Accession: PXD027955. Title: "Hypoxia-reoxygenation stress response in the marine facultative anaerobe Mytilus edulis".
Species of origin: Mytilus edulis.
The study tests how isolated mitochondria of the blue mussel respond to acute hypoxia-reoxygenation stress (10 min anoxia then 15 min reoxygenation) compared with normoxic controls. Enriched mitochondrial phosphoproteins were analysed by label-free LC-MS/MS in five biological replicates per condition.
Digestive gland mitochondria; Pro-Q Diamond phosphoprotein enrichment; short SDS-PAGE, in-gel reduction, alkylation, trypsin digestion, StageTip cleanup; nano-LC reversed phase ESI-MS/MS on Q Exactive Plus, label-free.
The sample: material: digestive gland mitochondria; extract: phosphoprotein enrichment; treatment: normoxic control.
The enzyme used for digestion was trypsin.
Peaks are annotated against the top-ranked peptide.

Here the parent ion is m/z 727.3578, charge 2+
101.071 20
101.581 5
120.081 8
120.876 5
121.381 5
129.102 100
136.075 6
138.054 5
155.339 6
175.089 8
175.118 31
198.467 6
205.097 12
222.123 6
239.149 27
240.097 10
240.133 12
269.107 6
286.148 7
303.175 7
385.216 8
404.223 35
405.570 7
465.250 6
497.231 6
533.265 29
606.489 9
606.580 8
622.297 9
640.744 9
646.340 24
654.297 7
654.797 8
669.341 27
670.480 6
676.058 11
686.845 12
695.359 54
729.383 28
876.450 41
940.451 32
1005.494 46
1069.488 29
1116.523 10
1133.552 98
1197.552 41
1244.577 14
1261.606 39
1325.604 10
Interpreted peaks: 175.118 y1, 303.175 y2, 404.223 y3, 533.265 y4, 646.340 y5, 940.451 y7, 1069.488 y8, 1197.552 y9, 1325.604 y10, 385.216 b3, 286.148 y2-NH3, 729.383 y6-CH4SO, 876.450 y7-CH4SO, 1005.494 y8-CH4SO, 1133.552 y9-CH4SO, 1261.606 y10-CH4SO, 654.297 y10-H2O++, 654.797 y10-NH3++, 239.149 b2-H2O, 240.133 b2-NH3, 497.231 b4-NH3, 695.359 precursor-CH4SO++, 101.071 immonium Q, 120.081 immonium F
First choice: KQQEFM(+15.99)LETQR
How sure: firm
Not ruled out: n/a
Elemental formula: C61H100N18O21S | Calculated monoisotopic mass: 1452.7031 Da | Error: -1.4 ppm | Intensity explained: 68% | Bond coverage: 9 of 10 | From protein: Plasminogen receptor (KT) (MEDL_8679, A0A8S3QFW2) | Position in protein: 15-25 | Organism: Mytilus edulis | Neutral mass: 1452.701 Da